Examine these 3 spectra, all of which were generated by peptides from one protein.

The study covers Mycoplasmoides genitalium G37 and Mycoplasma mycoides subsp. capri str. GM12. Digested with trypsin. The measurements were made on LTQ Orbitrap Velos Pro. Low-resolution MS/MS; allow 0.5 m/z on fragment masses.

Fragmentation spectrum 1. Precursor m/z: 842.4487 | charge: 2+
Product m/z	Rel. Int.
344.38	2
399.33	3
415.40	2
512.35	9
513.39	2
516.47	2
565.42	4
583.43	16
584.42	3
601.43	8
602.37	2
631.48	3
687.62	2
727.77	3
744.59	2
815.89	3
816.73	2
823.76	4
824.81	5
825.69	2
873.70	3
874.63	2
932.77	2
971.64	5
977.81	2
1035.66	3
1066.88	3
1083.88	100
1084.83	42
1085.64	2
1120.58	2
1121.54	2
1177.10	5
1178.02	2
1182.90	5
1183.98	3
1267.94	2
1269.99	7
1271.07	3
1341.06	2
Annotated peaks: 516.47 (y4), 631.48 (y5), 744.59 (y6), 873.70 (y7), 1083.88 (y9), 1182.90 (y10), 1269.99 (y11), 1341.06 (y12), 344.38 (b3), 415.40 (b4), 601.43 (b6), 1066.88 (y9-NH3), 583.43 (b6-H2O), 1035.66 (b10-H2O), 584.42 (b6-H2O isotope), 602.37 (b6 isotope), 874.63 (y7 isotope), 1084.83 (y9 isotope), 1183.98 (y10 isotope), 1271.07 (y11 isotope)
Proposed sequence: TELASVPIELDQVNR
P(correct): 0.99

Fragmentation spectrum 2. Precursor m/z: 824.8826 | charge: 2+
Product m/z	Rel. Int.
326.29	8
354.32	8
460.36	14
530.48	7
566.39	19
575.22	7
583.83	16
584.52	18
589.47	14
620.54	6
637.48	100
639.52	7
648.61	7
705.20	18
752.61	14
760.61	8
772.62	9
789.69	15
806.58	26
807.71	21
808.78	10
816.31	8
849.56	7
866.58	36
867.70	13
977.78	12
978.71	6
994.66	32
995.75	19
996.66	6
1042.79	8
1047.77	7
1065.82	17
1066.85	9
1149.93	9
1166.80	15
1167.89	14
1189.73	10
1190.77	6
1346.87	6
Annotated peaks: 637.48 (y5), 752.61 (y6), 866.58 (y7), 994.66 (y8), 1065.82 (y9), 1166.80 (y10), 583.83 (y10++), 648.61 (y11++), 705.20 (y12++), 354.32 (b3), 584.52 (b5), 1346.87 (b12), 620.54 (y5-NH3), 849.56 (y7-NH3), 977.78 (y8-NH3), 1047.77 (y9-H2O), 575.22 (y10-H2O++), 639.52 (y11-H2O++), 760.61 (y13-H2O++), 566.39 (b5-H2O), 326.29 (a3), 816.31 (precursor-H2O++), 867.70 (y7 isotope), 978.71 (y8-NH3 isotope), 995.75 (y8 isotope), 1066.85 (y9 isotope), 1167.89 (y10 isotope)
Proposed sequence: [Gln->pyro-Glu]-QELETAQNDGNYKR
P(correct): 0.99

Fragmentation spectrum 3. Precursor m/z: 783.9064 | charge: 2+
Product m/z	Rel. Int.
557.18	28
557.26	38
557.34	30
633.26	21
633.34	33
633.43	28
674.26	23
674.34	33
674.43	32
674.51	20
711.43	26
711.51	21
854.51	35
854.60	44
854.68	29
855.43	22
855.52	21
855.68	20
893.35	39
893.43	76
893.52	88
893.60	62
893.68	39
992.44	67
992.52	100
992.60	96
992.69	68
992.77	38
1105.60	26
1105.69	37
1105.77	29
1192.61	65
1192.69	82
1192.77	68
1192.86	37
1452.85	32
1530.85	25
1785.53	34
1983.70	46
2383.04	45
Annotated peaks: 633.34 (y5), 893.52 (y7), 992.52 (y8), 1105.69 (y9), 1192.69 (y10), 1452.85 (y12), 674.34 (b6), 557.26 (b5-H2O)
Proposed sequence: NPYSIVLFDEIEK
P(correct): 0.99

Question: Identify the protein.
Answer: IstB-like ATP binding family protein (TS59_0675, A0AAE2JTN0, Mycoplasma mycoides).

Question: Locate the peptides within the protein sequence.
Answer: TELASVPIELDQVNR (257-271), QELETAQNDGNYKR (338-351), NPYSIVLFDEIEK (521-533).

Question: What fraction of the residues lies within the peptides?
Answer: Coverage 6% (42/713 residues).